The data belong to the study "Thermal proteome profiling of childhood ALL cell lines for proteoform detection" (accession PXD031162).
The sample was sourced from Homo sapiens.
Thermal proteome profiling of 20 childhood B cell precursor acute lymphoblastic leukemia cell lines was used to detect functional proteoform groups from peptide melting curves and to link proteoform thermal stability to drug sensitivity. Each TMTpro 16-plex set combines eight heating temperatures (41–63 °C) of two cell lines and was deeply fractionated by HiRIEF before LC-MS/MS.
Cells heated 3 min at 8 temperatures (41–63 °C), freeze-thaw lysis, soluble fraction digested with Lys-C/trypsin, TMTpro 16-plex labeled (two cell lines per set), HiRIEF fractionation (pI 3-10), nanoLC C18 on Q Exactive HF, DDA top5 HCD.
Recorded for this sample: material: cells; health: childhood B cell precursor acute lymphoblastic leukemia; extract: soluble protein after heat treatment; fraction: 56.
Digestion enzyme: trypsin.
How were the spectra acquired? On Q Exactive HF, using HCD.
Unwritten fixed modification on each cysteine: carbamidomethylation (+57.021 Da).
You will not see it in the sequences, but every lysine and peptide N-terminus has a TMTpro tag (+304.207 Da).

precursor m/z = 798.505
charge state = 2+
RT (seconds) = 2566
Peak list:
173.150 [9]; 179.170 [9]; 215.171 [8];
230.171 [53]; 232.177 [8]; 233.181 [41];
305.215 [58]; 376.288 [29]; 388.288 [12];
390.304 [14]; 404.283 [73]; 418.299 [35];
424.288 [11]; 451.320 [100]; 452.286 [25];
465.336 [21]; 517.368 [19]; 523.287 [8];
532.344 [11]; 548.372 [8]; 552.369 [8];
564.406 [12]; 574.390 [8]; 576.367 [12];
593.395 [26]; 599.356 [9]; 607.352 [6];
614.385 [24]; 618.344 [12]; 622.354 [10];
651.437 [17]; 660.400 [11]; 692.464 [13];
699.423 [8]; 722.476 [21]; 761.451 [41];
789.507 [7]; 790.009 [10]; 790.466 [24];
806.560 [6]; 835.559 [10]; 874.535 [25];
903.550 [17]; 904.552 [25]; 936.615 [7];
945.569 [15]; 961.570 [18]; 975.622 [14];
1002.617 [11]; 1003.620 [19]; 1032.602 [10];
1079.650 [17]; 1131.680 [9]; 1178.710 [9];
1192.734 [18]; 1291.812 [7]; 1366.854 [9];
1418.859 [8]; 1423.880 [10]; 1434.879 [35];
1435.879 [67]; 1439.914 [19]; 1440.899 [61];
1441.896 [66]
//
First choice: LNQTIASLK, almost certain
Intensity explained: 31%
Cleavages seen: 8 of 8
Source protein: E3 ubiquitin-protein ligase TRIM4 (TRIM4, Q9C037)
Protein positions: 239-247
Measured neutral mass: 1594.995 Da
Interpreted peaks:
- 305.215: cleaved tag
- 390.304: a1
- 418.299: b1
- 451.320: y1
- 532.344: b2
- 564.406: y2
- 651.437: y3
- 660.400: b3
- 722.476: y4
- 761.451: b4
- 789.507: precursor-H2O^2+
- 790.009: precursor-H2O^2+ isotope
- 835.559: y5
- 874.535: b5
- 936.615: y6
- 945.569: b6
- 1032.602: b7
- 1178.710: y8